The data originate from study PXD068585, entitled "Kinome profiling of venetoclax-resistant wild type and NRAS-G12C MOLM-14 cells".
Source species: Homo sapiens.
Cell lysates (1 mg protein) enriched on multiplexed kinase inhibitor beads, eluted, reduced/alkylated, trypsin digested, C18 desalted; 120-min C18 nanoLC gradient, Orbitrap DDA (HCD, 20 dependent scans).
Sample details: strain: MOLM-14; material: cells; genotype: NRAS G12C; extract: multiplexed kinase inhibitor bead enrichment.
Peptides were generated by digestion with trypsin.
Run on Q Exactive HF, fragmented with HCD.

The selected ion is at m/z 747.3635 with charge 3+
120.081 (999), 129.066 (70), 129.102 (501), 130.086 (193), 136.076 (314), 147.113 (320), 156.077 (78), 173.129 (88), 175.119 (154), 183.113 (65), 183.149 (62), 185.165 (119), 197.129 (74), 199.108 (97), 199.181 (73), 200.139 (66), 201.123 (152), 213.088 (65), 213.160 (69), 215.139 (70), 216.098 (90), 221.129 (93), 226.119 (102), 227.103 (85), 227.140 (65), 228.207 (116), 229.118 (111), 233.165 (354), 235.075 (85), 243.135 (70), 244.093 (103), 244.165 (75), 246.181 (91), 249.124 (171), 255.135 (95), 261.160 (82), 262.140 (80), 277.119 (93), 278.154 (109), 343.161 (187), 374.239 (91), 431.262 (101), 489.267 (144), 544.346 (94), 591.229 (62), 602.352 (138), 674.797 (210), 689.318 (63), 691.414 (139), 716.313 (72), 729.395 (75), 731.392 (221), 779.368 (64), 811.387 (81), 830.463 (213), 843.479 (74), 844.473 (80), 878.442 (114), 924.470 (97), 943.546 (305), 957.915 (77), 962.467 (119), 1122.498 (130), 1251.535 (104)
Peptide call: FEQDTSQSM(ox)QVLVEIDQVK
Chance of being right: 0.99
Other possibilities: none in contention
PTMs: oxidation on M9
Precursor error: +0.4 ppm
Matched intensity: 42%
Cleavages seen: 9 of 18
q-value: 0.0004
Species: Homo sapiens
Neutral mass: 2239.069 Da
Marked peaks: {"120.081": "F immonium", "129.102": "y1-H2O", "147.113": "y1", "943.546": "y8", "731.392": "y6", "830.463": "y7", "130.086": "y1-NH3", "343.161": "int. DQV", "249.124": "a2", "489.267": "y4", "602.352": "y5", "277.119": "b2", "246.181": "y2", "374.239": "y3"}